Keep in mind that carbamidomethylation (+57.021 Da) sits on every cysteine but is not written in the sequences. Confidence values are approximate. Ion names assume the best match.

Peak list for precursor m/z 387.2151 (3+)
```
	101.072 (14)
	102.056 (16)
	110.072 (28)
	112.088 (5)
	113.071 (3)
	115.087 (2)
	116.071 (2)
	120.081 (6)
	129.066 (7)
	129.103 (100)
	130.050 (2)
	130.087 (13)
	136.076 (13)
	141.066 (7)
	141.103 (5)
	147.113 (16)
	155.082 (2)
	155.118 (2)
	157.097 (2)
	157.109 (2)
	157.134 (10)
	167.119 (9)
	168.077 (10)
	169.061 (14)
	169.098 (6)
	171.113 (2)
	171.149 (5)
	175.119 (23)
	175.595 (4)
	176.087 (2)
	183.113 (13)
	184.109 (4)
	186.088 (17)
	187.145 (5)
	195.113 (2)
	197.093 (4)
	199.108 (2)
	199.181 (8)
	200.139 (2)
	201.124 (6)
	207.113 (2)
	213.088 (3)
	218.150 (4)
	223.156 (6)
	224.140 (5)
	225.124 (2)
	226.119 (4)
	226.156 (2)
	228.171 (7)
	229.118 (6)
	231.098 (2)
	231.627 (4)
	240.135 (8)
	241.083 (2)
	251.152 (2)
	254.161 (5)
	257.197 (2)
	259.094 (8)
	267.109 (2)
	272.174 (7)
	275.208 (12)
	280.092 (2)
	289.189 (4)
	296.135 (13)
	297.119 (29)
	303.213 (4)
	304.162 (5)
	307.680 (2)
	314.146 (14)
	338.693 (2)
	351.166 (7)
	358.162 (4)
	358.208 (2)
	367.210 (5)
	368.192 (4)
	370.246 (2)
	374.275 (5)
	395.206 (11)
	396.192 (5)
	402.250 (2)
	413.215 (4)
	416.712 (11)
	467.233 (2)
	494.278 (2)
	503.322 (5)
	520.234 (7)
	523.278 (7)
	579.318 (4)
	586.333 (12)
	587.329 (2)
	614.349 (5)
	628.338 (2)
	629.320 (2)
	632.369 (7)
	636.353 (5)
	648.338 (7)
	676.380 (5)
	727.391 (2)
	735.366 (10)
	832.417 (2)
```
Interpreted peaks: {"102.056": "imm E", "112.088": "imm R-NH3", "157.109": "y1-H2O", "175.119": "y1", "199.181": "a2", "304.162": "y2", "368.192": "y6++", "416.712": "y7++", "467.233": "y8++", "520.234": "y4", "648.338": "y5", "735.366": "y6", "832.417": "y7"}
Peptide call: IITPSKSEER (90%)
Elemental formula: C49H86N14O18 | Intensity explained: 14% | Bond coverage: 7 of 9 | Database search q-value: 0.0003 | Organism: Neurospora crassa

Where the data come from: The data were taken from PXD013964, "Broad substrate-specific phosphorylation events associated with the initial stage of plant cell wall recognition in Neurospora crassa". This one is from Neurospora crassa. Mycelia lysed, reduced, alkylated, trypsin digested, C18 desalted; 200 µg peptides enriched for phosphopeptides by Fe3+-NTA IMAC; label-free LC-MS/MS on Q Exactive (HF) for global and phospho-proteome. The sample: strain: FGSC 2489; genotype: wild type; medium: Vogel's salts, pre-grown on 2% sucrose; treatment: D-xylose; dose: 2 mM; time: 2 minute. The sample was digested using trypsin.